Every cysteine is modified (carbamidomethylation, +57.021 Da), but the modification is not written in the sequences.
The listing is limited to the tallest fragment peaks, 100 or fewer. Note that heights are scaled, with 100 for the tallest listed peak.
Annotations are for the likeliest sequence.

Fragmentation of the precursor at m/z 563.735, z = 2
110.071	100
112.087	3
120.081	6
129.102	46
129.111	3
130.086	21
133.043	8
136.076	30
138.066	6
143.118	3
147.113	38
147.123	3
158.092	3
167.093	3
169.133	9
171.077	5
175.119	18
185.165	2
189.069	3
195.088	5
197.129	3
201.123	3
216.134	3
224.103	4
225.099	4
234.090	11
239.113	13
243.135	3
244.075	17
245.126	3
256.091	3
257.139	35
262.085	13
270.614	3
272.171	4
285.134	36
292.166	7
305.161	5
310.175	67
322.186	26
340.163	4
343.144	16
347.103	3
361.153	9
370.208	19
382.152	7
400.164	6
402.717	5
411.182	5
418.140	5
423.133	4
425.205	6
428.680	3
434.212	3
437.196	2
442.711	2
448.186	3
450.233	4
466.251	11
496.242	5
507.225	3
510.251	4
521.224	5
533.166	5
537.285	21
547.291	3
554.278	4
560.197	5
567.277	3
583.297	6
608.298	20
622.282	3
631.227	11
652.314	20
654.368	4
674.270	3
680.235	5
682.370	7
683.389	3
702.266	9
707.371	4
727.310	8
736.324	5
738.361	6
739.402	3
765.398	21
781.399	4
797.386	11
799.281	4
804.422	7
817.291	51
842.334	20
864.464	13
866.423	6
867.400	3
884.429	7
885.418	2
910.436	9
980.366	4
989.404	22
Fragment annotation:
* 110.071 = immonium H
* 310.175 = y2
* 817.291 = b7
* 129.102 = y1-H2O
* 147.113 = y1
* 285.134 = b2
* 257.139 = a2
* 136.076 = immonium Y
* 989.404 = y8
* 130.086 = y1-NH3
* 842.334 = y7
* 631.227 = b5
* 702.266 = b6
* 133.043 = immonium C(cam)
* 727.310 = y6
* 292.166 = y2-H2O
* 382.152 = b3-H2O
* 425.205 = y3
* 120.081 = immonium F
* 400.164 = b3
* 418.140 = int DCAA
* 560.197 = b4
* 496.242 = y4
* 423.133 = int FDC
* 799.281 = b7-H2O
* 980.366 = b8
* 674.270 = a6
* 347.103 = int DCA
* 567.277 = y5
Candidate: HFDCAADYK
Est. probability: 99%
Mods: only the fixed ones
Chemical formula: C49H67N13O16S
Intensity explained: 54%
Bond coverage: 8 of 8
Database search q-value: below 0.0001
Species: Marchantia polymorpha

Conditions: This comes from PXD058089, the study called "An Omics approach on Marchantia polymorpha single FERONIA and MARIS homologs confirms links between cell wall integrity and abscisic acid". Sample: Marchantia polymorpha. Experimental condition: run type: fraction series; material: thallus with rhizoids; pooled conditions: Tak-1, Tak-2, Mpfer-1, Mpmri-1; extract: strong cation exchange fractionation; fraction: SCX fraction 8. Cleavage enzyme: trypsin. Instrument: Q Exactive Plus, HCD.